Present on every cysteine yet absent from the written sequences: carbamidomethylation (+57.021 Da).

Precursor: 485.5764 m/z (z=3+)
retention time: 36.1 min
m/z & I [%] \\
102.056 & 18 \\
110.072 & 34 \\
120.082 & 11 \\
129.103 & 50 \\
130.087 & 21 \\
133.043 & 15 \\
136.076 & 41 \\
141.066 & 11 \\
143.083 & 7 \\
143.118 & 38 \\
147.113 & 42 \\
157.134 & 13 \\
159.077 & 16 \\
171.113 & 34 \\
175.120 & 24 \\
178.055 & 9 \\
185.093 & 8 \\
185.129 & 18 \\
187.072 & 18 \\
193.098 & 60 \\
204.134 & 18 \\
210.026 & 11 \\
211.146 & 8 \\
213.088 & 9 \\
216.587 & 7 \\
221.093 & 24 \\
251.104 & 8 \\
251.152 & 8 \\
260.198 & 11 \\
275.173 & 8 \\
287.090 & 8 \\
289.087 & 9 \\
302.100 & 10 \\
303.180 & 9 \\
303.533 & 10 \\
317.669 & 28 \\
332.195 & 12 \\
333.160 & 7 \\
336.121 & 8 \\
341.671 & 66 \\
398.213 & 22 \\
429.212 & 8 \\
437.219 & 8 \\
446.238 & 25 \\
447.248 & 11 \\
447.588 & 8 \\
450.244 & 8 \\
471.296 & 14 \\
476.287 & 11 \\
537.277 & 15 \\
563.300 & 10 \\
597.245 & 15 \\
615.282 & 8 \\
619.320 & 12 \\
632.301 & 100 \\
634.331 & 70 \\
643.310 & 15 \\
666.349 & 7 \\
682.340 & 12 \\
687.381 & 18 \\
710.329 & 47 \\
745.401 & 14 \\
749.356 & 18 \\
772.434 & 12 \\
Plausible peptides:
1. GEIHCLIGENGAGK - 0.99
Modifications: only the fixed ones
Elemental formula: C60H99N19O21S
Calculated mass: 1453.6984 Da
Explained intensity: 38%
Bonds covered: 10 of 13
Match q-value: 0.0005
From protein: Sugar ABC transporter ATP-binding protein (gguA, A0ABT6TLF2)
Residues: 31-44
Peak identities: 147.113 y1+; 204.134 y2+; 275.173 y3+; 332.195 y4+; 446.238 y5+; 632.301 y7+; 187.072 b2+; 437.219 b4+; 597.245 b5+; 710.329 b6+; 129.103 y1-H2O+; 130.087 y1-NH3+; 429.212 y5-NH3+; 615.282 y7-NH3+; 159.077 a2+; 682.340 a6+; 102.056 E immonium; 110.072 H immonium; 133.043 C(cam) immonium

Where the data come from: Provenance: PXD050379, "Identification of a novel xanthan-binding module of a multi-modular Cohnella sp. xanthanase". Sample origin: Cohnella sp. Sample details: strain: 56 VKM B-36720; genome: JAZDQE000000000; material: culture supernatant (secretome); extract: in-gel tryptic digest. Protein digestion was performed with trypsin. The fragmentation method was HCD, and the measurements were made on Q Exactive HF.